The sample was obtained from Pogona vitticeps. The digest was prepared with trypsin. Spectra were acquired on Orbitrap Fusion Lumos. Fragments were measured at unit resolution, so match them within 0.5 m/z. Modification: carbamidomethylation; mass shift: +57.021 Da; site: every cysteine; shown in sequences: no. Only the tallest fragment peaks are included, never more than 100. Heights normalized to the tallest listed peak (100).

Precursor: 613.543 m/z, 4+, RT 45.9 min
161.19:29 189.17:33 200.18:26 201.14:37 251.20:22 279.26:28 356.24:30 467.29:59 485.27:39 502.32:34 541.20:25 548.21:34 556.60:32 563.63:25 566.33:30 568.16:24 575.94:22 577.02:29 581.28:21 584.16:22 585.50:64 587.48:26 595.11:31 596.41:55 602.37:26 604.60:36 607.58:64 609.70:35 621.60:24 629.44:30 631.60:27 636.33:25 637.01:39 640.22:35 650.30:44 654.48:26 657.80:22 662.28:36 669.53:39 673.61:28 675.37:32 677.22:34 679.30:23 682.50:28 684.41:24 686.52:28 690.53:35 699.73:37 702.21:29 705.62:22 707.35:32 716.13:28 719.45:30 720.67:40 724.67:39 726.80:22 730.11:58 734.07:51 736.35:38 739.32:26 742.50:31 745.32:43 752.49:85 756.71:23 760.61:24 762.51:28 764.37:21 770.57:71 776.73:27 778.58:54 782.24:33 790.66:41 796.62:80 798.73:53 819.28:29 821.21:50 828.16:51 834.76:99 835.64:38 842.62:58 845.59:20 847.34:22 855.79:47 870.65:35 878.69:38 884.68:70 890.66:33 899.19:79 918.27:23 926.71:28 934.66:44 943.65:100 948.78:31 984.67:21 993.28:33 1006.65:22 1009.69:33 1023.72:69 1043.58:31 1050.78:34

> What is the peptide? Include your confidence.
TSYDVSDSGQLEHVHRPDPIQA (99%)

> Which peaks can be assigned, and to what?
y7+ 796.62, y11++ 650.30, y13++ 770.57, y15++ 842.62, y17++ 943.65, y18++ 993.28, y19++ 1050.78, b2+ 189.17, b4+ 467.29, b5+ 566.33, y2-H2O+ 200.18, a2+ 161.19

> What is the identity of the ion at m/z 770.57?
Ion: y13++. m/z: 770.57. Corresponds to the last 13 residues (QLEHVHRPDPIQA), charge 2+.